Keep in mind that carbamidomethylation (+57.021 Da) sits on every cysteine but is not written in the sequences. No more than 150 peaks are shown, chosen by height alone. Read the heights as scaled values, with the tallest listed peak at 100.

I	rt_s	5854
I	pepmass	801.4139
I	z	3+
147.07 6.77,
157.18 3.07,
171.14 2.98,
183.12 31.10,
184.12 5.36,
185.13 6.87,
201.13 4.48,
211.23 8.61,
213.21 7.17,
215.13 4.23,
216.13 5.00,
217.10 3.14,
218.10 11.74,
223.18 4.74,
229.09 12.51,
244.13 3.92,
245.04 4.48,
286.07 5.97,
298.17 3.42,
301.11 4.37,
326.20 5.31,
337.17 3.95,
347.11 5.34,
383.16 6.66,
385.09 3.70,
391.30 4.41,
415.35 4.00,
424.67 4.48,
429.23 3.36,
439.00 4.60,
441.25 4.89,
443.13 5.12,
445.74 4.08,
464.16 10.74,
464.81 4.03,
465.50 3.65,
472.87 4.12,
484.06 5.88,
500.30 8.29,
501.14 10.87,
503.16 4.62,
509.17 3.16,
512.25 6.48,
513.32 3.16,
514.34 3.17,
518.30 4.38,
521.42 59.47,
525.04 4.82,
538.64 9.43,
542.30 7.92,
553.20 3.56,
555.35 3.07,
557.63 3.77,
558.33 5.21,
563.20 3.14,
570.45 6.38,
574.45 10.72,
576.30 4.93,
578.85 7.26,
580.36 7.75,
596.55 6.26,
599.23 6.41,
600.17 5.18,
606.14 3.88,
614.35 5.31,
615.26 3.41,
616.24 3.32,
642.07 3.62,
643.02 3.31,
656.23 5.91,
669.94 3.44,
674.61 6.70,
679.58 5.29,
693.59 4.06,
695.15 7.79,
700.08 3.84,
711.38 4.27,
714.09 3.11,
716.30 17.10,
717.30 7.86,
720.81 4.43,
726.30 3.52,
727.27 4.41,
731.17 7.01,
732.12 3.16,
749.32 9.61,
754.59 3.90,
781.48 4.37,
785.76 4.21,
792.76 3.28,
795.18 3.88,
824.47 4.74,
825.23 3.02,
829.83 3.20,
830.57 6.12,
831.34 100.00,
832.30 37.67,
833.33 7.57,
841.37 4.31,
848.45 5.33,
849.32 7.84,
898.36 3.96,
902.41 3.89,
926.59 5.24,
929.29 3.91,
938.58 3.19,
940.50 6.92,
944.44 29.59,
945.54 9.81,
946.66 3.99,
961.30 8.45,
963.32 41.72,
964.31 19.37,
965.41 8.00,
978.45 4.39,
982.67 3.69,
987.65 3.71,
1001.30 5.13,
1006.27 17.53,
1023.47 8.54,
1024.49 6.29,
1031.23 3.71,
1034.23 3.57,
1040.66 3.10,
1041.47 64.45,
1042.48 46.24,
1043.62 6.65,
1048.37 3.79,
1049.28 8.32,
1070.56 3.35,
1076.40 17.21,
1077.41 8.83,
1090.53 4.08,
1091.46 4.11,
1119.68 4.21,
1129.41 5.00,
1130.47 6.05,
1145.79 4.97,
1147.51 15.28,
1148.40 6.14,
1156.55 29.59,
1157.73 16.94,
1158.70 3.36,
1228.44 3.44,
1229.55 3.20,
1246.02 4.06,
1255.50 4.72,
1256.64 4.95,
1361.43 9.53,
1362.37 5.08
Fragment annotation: 147.07 y1+, 218.10 y2+, 244.13 b3+, 301.11 b4+, 464.16 b5+, 503.16 b6-H2O+, 521.42 y10++, 538.64 b11++, 558.33 y5+, 574.45 b12++, 716.30 y7+, 717.30 y7+ isotope, 749.32 b8+, 831.34 y8+, 832.30 y8+ isotope, 944.44 y9+, 945.54 y9+ isotope, 963.32 b10+, 964.31 b10+ isotope, 1023.47 y10-H2O+, 1041.47 y10+, 1042.48 y10+ isotope, 1076.40 b11+, 1077.41 b11+ isotope, 1147.51 b12+, 1148.40 b12+ isotope, 1156.55 y11+, 1157.73 y11+ isotope, 1255.50 y12+, 1361.43 b14+, 1362.37 b14+ isotope
Hits:
1) VGSGYGPMVDIAVDPIDGTNLIAK	99%
Formula: C106H172N26O35S
Precursor error: -0.0 ppm
Source protein: Fructose-1,6-bisphosphatase (glpX, D6GTZ3)
Organism: Filifactor alocis
Neutral mass: 2401.220 Da

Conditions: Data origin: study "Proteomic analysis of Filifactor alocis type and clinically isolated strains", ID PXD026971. The sample comes from Filifactor alocis. The sample: material: cells; medium: fastidious anaerobe agar; time: 3 days; extract: tryptic digest (PreOmics iST). Protease used: trypsin. The spectra come from Orbitrap Fusion, and fragmentation was by HCD. Fragment m/z values are accurate only to about 0.5.